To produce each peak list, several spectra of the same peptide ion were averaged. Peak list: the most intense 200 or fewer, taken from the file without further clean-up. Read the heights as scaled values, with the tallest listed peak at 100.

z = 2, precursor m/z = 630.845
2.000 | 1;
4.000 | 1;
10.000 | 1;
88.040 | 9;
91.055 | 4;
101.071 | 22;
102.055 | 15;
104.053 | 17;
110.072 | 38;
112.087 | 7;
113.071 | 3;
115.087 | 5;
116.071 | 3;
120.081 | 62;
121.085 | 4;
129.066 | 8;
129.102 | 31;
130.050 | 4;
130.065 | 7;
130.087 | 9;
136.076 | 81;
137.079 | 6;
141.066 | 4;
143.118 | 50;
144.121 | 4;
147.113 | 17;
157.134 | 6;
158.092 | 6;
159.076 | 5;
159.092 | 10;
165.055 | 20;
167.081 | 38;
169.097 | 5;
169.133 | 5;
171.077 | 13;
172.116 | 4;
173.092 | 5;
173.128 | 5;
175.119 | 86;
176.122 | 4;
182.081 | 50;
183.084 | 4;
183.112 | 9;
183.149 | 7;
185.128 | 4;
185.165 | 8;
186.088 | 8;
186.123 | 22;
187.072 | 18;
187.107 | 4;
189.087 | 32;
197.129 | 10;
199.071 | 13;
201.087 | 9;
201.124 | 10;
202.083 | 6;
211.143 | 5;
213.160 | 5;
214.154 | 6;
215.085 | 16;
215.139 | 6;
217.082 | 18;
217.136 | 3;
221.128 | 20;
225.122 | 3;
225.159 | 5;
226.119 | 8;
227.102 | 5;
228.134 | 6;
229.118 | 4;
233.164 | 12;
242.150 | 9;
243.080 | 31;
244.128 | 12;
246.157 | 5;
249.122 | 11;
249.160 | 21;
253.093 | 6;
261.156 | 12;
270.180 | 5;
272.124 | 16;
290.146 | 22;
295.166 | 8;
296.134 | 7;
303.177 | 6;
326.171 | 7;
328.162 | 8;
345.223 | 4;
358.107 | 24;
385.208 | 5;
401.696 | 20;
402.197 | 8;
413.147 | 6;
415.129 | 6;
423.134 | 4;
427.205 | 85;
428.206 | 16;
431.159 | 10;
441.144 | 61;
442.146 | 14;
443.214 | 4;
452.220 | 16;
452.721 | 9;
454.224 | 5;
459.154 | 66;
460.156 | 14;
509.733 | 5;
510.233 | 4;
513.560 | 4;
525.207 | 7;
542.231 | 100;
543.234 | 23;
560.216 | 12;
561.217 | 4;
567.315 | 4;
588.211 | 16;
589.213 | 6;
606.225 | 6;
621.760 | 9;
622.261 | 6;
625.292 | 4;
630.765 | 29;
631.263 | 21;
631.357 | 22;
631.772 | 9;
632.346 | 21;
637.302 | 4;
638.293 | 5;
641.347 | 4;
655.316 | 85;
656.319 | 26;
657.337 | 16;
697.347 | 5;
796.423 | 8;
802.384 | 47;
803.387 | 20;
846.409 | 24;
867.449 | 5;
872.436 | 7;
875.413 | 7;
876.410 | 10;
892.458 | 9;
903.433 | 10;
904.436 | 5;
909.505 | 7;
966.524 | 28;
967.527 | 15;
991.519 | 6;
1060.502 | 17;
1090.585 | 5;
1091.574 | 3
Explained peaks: 136.076 imm Y, 182.081 y1, 143.118 a2, 966.524 b10, 967.527 b10 13C, 102.055 imm E, 88.040 imm D, 295.166 y2, 909.505 b9, 991.519 y9, 137.079 imm Y 13C, 1090.585 y10, 385.208 b4, 270.180 b3, 144.121 a2 13C, 183.084 y1 13C, 1091.574 y10 13C
Peptide call: VAVDKPEVAGLY (fairly confident, 90%)
Modified residues: none | Chemical formula: C58H93N13O18 | Calculated mass: 1259.6762 Da | Order taken from the database: V1-A2, K5-A9

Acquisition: Sample source (organism): Escherichia coli. Note that fragmentation was by HCD.